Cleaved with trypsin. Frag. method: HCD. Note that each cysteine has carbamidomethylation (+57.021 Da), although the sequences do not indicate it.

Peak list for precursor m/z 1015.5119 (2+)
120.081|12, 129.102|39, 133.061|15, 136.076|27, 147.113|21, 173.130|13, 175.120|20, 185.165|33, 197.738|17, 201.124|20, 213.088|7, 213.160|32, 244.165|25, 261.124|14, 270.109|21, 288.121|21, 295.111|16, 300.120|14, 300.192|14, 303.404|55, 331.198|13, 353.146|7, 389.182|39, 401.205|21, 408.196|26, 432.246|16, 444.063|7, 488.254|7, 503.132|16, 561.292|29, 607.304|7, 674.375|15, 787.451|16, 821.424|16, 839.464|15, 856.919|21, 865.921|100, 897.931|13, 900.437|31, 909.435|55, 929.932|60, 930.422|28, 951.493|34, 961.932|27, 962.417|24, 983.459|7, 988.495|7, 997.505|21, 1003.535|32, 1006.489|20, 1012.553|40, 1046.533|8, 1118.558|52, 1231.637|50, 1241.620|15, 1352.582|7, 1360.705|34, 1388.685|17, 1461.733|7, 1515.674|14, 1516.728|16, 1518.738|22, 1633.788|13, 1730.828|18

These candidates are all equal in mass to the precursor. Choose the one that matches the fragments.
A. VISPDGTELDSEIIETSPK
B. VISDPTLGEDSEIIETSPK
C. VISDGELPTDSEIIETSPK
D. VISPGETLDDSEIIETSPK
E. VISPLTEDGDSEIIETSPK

Which one? A, VISPDGTELDSEIIETSPK. Matched fragment ions of the b and y series: 19 for A, 15 for B, 14 for C, 15 for D and 15 for E.

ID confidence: almost certain, 99%
Fragment matches:
147.113	y1
244.165	y2
331.198	y3
432.246	y4
561.292	y5
674.375	y6
787.451	y7
1003.535	y9
1118.558	y10
1231.637	y11
1360.705	y12
1461.733	y13
1518.738	y14
1633.788	y15
1730.828	y16
865.921	y16^2
909.435	y17^2
213.160	b2
300.192	b3
129.102	y1-H2O
856.919	y16-H2O^2
900.437	y17-H2O^2
185.165	a2
173.130	IS-CO internal
201.124	IS internal
213.088	PD internal
270.109	PDG internal
288.121	GTE internal
300.120	SPD internal
401.205	GTEL internal